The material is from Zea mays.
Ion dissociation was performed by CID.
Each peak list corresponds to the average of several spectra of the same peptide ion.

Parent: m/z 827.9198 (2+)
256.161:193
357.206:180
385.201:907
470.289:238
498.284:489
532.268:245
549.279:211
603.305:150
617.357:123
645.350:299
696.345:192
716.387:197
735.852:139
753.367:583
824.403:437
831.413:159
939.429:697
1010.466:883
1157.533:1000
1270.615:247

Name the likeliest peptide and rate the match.
AIAEIFADAGFSDVTK
How sure: 0.99
Runners-up: none found

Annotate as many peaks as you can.
b3 = 256.161 | a4 = 357.206 | b4 = 385.201 | a5 = 470.289 | b5 = 498.284 | y5 = 549.279 | a6 = 617.357 | b6 = 645.350 | y6 = 696.345 | b7 = 716.387 | y14^2+ = 735.852 | y7 = 753.367 | y8 = 824.403 | b8 = 831.413 | y9 = 939.429 | y10 = 1010.466 | y11 = 1157.533 | y12 = 1270.615

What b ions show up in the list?
b3, b4, b5, b6, b7 and b8.

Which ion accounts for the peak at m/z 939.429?
That's y9 at m/z 939.429, in other words the last 9 residues (DAGFSDVTK), charge 1+.

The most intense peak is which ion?
m/z 1157.533 = y11; the last 11 residues (FADAGFSDVTK), charge 1+.